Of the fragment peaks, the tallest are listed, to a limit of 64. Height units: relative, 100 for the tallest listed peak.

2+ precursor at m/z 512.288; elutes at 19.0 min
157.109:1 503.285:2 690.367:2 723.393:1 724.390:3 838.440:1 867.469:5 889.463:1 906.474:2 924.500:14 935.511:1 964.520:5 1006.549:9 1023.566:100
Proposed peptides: {"RPAPREAQV": "probable"}
Modified residues: none
Backbone bonds with an ion: 2 of 8
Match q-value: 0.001
Protein's organism: Homo sapiens
Stretches of unproven order: P2-Q8
Ions assigned: 503.285 = prec-H2O(2+), 690.367 = b6-NH3, 867.469 = y8, 889.463 = b8-NH3, 906.474 = b8, 1023.566 = prec

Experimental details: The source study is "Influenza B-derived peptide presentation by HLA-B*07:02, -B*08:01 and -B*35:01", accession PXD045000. Organism(s): Homo sapiens. Sample details: strain: C1R.B*07:02; material: B-lymphoblastoid cells; genotype: transfected with HLA-B*07:02; treatment: uninfected; extract: HLA class I peptides immunopurified with W6/32 antibody; fraction: pool 5. Protease: none. The peptides were measured on Q Exactive.